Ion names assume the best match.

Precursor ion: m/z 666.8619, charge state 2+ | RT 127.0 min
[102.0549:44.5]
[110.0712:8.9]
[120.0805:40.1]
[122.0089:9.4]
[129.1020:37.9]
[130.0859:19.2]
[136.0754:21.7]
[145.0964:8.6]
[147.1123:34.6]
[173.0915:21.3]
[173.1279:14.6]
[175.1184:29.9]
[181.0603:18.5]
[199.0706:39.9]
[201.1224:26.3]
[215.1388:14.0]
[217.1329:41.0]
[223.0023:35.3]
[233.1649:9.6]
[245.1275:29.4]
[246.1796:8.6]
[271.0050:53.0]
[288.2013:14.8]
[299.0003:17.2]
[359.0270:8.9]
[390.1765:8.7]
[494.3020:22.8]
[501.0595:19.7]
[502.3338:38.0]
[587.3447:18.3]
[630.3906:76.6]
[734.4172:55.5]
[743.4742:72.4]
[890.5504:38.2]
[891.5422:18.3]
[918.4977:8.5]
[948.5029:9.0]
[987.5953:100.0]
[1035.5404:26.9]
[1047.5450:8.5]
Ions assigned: {"175.1184": "y1 +R", "288.2013": "y2 +I", "502.3338": "y4 +TI", "630.3906": "y5 +Q", "743.4742": "y6 +I", "890.5504": "y7 +F", "987.5953": "y8 +P", "494.3020": "y8^2", "199.0706": "b2-H2O", "102.0549": "a1", "215.1388": "TI internal", "217.1329": "PF-CO internal", "245.1275": "PF internal", "120.0805": "imm(F)"}
Sequences that fit:
1. ESEPFIQTIIR [0.99]
PTMs: none
Error: +0.5 ppm
From protein: Exportin-1 (CRM1, P30822)
Protein positions: 617-627
Precursor neutral mass: 1331.709 Da
Order not shown by the fragments: E1-E3, T8-I9

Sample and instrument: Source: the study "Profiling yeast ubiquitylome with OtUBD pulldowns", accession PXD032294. Origin (species): Saccharomyces cerevisiae. The peptides result from digestion with trypsin. Spectra from Q Exactive.